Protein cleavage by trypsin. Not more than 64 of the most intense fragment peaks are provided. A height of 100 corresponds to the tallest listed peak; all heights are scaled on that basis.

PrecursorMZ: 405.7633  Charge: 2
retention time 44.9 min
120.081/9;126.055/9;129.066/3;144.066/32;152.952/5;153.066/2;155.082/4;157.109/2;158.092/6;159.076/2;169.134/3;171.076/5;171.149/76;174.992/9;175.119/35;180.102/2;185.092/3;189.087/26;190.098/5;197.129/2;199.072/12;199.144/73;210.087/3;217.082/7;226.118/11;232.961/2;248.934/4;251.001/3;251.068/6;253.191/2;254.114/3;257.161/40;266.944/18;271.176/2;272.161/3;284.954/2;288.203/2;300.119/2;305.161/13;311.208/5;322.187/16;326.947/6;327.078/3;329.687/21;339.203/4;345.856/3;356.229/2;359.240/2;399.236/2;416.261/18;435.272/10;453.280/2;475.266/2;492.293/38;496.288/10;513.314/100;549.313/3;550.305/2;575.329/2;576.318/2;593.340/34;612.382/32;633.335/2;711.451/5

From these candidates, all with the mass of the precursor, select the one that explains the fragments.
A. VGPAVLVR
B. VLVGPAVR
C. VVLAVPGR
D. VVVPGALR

Candidate D: VVVPGALR. How many b and y ions does each candidate match? 3 for A, 3 for B, 5 for C and 10 for D.

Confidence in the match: confident
What each peak is: y5+ (513.314), a2+ (171.149), b2+ (199.144), y5++ (257.161), y1+ (175.119), y6+ (612.382), y4+ (416.261), internal PGA (226.118), y5-NH3+ (496.288), y1-NH3+ (158.092), y7+ (711.451), internal PGAL (339.203), internal PG (155.082), internal GA (129.066), internal VP-CO (169.134), y2-NH3+ (271.176), y7++ (356.229), y2+ (288.203), y3+ (359.240), internal VP (197.129), y4-NH3+ (399.236), y1-H2O+ (157.109)